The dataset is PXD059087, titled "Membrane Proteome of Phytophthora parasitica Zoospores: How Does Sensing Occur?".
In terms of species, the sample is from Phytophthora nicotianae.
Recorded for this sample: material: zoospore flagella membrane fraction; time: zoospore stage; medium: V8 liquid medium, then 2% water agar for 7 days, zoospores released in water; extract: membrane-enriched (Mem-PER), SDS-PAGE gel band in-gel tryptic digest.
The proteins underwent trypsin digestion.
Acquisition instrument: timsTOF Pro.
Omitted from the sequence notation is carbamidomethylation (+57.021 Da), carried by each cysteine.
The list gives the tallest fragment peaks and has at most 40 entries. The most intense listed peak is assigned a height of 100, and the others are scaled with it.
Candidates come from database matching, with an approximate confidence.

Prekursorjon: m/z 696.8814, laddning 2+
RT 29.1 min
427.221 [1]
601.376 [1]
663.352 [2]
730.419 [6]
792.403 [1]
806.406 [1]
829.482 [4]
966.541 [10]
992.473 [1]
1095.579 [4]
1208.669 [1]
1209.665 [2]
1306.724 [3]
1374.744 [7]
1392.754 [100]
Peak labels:
y5: 601.38
y6: 730.42
y7: 829.48
y8: 966.54
y9: 1095.58
y10: 1208.67
b4: 427.22
b6: 663.35
b7: 792.40
b9: 992.47
precursor: 1392.75
y10 iso1: 1209.67
Putative peptide: SPLEHVEAEILR
Match probability: 0.99
Modified residues: none | Chemical formula: C61H101N17O20 | Monoisotopic mass: 1391.7409 Da | Matched intensity: 92% | Backbone bonds with an ion: 7 of 11 | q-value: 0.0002 | Measured neutral mass: 1391.748 Da